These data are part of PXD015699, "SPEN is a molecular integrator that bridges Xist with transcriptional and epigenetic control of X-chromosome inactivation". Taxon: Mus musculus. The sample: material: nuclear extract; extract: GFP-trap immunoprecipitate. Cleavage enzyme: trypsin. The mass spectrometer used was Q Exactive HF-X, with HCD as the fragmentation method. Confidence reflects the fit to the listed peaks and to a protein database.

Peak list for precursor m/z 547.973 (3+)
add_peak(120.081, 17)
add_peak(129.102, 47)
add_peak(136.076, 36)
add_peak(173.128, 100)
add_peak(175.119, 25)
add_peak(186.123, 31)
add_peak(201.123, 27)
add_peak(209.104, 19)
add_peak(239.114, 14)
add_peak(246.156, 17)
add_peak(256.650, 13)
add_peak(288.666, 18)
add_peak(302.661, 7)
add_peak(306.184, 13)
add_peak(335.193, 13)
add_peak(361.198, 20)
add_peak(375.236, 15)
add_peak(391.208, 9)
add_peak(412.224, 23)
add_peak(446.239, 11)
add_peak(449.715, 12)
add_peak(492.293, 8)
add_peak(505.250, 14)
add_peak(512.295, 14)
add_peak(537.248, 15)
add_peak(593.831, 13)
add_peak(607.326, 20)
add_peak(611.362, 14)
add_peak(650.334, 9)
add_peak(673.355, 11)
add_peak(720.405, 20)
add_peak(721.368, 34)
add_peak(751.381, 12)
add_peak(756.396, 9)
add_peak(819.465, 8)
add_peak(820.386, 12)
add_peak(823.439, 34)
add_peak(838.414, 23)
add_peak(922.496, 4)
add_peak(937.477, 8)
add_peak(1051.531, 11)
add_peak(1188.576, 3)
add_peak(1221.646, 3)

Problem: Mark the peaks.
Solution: 175.119 [y1], 375.236 [y3], 512.295 [y4], 256.650 [y4++], 611.362 [y5], 306.184 [y5++], 823.439 [y7], 412.224 [y7++], 1221.646 [y11], 492.293 [b5], 720.405 [b7], 819.465 [b8], 756.396 [y14-NH3++]

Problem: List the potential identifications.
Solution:
* IVAHAVEVPDVHTVR [0.99]
Likely interfering peptide: SLPGVHNVSTLSDTSK, 3+, precursor 547.95. Ions: 201.123 [b2], 335.193 [y3], 537.248 [y5], 650.334 [y6], 751.381 [y7], 838.414 [y8], 937.477 [y9], 1051.531 [y10], 1188.576 [y11]